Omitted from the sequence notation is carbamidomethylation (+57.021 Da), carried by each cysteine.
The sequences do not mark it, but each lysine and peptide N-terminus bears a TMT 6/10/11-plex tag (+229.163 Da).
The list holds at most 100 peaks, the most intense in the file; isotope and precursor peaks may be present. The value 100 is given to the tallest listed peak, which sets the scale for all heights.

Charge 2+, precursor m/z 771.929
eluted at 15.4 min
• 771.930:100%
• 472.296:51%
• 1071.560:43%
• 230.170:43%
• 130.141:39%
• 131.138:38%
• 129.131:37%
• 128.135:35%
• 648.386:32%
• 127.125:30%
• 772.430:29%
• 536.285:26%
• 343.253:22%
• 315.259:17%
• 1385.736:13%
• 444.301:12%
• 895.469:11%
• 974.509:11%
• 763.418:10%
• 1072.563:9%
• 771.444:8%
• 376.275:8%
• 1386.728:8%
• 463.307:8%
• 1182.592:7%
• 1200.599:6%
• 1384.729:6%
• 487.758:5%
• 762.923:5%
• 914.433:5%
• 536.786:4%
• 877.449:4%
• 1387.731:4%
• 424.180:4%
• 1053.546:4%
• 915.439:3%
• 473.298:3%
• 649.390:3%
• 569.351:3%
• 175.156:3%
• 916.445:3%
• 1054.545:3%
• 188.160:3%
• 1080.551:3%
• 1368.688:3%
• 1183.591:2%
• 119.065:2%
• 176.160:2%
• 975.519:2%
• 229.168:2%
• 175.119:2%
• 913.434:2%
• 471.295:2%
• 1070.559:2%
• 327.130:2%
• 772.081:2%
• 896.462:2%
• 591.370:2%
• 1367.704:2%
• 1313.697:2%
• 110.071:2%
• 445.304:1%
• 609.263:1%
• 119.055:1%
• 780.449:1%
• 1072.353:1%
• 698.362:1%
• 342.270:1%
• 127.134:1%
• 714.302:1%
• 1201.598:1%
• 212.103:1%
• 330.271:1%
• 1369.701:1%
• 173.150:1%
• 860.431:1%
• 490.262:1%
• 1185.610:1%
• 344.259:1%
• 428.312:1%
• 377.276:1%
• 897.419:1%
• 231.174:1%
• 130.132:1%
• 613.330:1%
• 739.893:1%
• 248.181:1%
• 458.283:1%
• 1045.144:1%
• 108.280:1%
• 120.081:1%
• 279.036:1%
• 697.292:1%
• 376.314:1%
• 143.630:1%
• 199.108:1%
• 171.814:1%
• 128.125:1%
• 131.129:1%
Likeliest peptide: IEPPNDGQSK
Est. probability: 99%
Modifications: only the fixed ones; Elemental formula: C61[13C]8H113N15[15N]2O22; Calculated mass: 1541.8455 Da; Matched intensity: 87%; Precursor neutral mass: 1541.843 Da
Labelled peaks: 127.125 = tag reporter, 127.134 = tag reporter, 128.125 = tag reporter, 128.135 = tag reporter, 129.131 = tag reporter, 130.132 = tag reporter, 130.141 = tag reporter, 131.138 = tag reporter, 212.103 = PN internal, 230.170 = cleaved tag, 231.174 = cleaved tag isotope, 315.259 = a1, 327.130 = PND internal, 343.253 = b1, 344.259 = b1 isotope, 376.275 = y1, 377.276 = y1 isotope, 424.180 = PPND internal, 444.301 = a2, 445.304 = a2 isotope, 463.307 = y2, 472.296 = b2, 473.298 = b2 isotope, 487.758 = y7++, 536.285 = y8++, 536.786 = y8++ isotope, 569.351 = b3, 591.370 = y3, 609.263 = PPNDGQ internal, 648.386 = y4, 649.390 = y4 isotope, 762.923 = precursor-H2O++, 763.418 = y5, 771.930 = precursor++, 772.430 = precursor++ isotope, 780.449 = b5, 860.431 = y6-NH3, 877.449 = y6, 895.469 = b6, 974.509 = y7, 975.519 = y7 isotope, 1053.546 = y8-H2O, 1054.545 = y8-H2O isotope, 1071.560 = y8, 1072.563 = y8 isotope, 1080.551 = b8, 1182.592 = y9-H2O, 1183.591 = y9-H2O isotope, 1200.599 = y9, 1201.598 = y9 isotope

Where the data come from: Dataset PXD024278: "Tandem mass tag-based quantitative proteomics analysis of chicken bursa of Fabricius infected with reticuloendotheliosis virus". Origin (species): Gallus gallus. Sample details: strain: specific-pathogen-free chicken; material: bursa of Fabricius; fraction: 5. Proteins were proteolysed with trypsin. The peptide ions were fragmented by HCD; the mass spectrometer was Q Exactive Plus.